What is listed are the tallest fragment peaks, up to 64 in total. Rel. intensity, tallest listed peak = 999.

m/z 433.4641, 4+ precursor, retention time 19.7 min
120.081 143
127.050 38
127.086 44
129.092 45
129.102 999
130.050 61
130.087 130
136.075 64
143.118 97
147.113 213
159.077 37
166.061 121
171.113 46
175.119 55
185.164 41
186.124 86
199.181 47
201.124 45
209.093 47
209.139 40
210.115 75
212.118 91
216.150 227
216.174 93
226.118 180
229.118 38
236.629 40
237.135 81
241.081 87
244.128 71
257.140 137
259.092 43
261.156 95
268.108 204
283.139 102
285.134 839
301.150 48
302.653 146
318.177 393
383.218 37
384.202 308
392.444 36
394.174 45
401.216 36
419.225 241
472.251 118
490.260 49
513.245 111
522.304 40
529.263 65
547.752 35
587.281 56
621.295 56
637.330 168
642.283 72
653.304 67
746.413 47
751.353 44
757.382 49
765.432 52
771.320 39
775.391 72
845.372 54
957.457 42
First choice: FHVEEEGKGLDATGNK (confidence 99%)
Monoisotopic mass: 1729.8271 Da
Mass error: +0.1 ppm
Intensity explained: 68%
From protein: Phosphoglycerate kinase (EmuJ_001043100, A0A068YDR2)
Protein's organism: Echinococcus multilocularis
Explained peaks: 120.081 -> imm. F, 129.102 -> y1-H2O, 130.087 -> y1-NH3, 143.118 -> GL-CO internal, 147.113 -> y1, 159.077 -> TG internal, 171.113 -> GL internal, 186.124 -> GK internal, 201.124 -> VE-CO internal, 209.139 -> HV-CO internal, 210.115 -> y4 2+, 229.118 -> VE internal, 236.629 -> y5-H2O 2+, 237.135 -> HV internal, 241.081 -> EE-H2O internal, 244.128 -> y2-NH3, 257.140 -> a2, 259.092 -> EE internal, 261.156 -> y2, 285.134 -> b2, 301.150 -> y3-NH3, 318.177 -> y3, 384.202 -> b3, 401.216 -> y4-H2O, 419.225 -> y4, 472.251 -> y5-H2O, 490.260 -> y5, 513.245 -> b4, 587.281 -> y6-H2O, 621.295 -> b11 2+, 642.283 -> b5, 757.382 -> y8-H2O, 771.320 -> b6, 775.391 -> y8

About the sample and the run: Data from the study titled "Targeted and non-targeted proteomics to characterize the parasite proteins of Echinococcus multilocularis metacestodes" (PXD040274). Species sampled: Echinococcus multilocularis. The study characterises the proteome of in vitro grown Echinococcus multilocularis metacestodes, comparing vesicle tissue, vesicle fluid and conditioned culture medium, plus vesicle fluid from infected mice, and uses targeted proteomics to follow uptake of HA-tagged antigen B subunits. Sample conditions: material: metacestode vesicle tissue; method: nanoLC C18, Q Exactive, data-dependent label-free. The digest was prepared with trypsin. MS/MS fragmentation: HCD.